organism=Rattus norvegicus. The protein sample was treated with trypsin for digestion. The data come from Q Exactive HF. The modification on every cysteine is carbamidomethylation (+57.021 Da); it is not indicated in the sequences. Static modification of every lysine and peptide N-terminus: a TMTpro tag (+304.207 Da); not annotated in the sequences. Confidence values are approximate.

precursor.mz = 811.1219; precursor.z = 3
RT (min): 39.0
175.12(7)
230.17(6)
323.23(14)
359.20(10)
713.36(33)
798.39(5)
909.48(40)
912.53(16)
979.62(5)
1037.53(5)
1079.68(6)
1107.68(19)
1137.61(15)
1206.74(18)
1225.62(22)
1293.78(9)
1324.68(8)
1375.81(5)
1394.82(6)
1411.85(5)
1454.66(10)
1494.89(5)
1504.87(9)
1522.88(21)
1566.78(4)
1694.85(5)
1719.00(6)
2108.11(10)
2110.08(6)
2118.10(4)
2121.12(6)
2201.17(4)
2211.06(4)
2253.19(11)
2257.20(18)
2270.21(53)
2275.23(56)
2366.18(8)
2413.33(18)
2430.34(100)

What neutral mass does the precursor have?
Using (m/z − 1.00728) × 3, the mass is 2430.344 Da.

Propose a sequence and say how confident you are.
KQNQVSTQPVPQEPSR
Reliability: 0.99
Next best: n/a

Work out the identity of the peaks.
175.12 y1
359.20 y3
713.36 y6
909.48 y8
979.62 b3
1037.53 y9
1079.68 a4
1107.68 b4
1206.74 b5
1225.62 y11
1293.78 b6
1324.68 y12
1394.82 b7
1494.89 a8
1504.87 b8-18
1522.88 b8
1566.78 y14
1694.85 y15
1719.00 b10

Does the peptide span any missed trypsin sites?
1, on the C-terminal side of K1.

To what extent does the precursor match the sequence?
The mass error is -1.5 ppm, as the calculated m/z is 811.1231.